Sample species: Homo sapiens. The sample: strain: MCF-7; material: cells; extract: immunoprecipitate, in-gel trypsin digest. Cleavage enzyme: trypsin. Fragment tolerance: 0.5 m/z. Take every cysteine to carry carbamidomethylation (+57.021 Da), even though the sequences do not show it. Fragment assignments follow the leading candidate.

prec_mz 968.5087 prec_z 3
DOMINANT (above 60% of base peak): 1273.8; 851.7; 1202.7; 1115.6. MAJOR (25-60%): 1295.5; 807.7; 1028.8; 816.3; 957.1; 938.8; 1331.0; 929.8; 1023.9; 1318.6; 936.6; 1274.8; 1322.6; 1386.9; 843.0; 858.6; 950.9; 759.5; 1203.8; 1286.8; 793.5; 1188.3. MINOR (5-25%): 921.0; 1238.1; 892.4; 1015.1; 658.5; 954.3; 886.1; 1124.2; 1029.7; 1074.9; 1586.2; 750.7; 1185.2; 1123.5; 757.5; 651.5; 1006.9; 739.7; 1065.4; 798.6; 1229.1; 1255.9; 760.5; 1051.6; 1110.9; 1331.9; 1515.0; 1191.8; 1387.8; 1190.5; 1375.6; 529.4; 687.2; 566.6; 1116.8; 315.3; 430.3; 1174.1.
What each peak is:
| m/z | ion |
|---|---|
| 315.3 | y3 +APK |
| 430.3 | y4 +D |
| 529.4 | y5 +V |
| 658.5 | y6 +E |
| 757.5 | y7 +V |
| 858.6 | y8 +T |
| 1028.8 | y10 +GL |
| 1115.6 | y11 +S |
| 1202.7 | y12 +S |
| 1273.8 | y13 +A |
| 1386.9 | y14 +I |
| 1515.0 | y15 +Q |
| 1006.9 | y20(2+) |
| 1185.2 | y23(2+) +EEV |
| 1318.6 | y25(2+) +HE |
| 1375.6 | y26(2+) +N |
| 793.5 | b6 |
| 892.4 | b7 +V |
| 759.5 | b13(2+) |
| 816.3 | b14(2+) +I |
| 851.7 | b15(2+) +A |
| 938.8 | b17(2+) +SS |
| 1023.9 | b19(2+) +GL |
| 1123.5 | b21(2+) +TV |
| 1188.3 | b22(2+) +E |
| 1238.1 | b23(2+) +V |
| 1295.5 | b24(2+) +D |
| 1331.0 | b25(2+) +A |
| 750.7 | b13-H2O(2+) |
| 886.1 | b16-H2O(2+) |
| 929.8 | b17-H2O(2+) |
| 1065.4 | b20-H2O(2+) |
| 1029.7 | y10 iso1 |
| 1116.8 | y11 iso1 |
| 1203.8 | y12 iso1 |
| 1274.8 | y13 iso1 |
| 1387.8 | y14 iso1 |
Call: [Delta:H(2)C(2)]-KNHEEEVKGLQAQIASSGLTVEVDAPK
P(correct): 85%
Modified residues: an acetaldehyde adduct on the N-terminus; Calculated mass: 2902.5036 Da; Mass error: +0.2 ppm; Bond coverage: 18 of 26; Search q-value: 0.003; Protein match: Keratin, type I cytoskeletal 18 (KRT18, P05783); Location: 215-241; Neutral mass: 2902.504 Da; Stretches of unproven order: H3-E4, K8-A12, G18-L19, P26-K27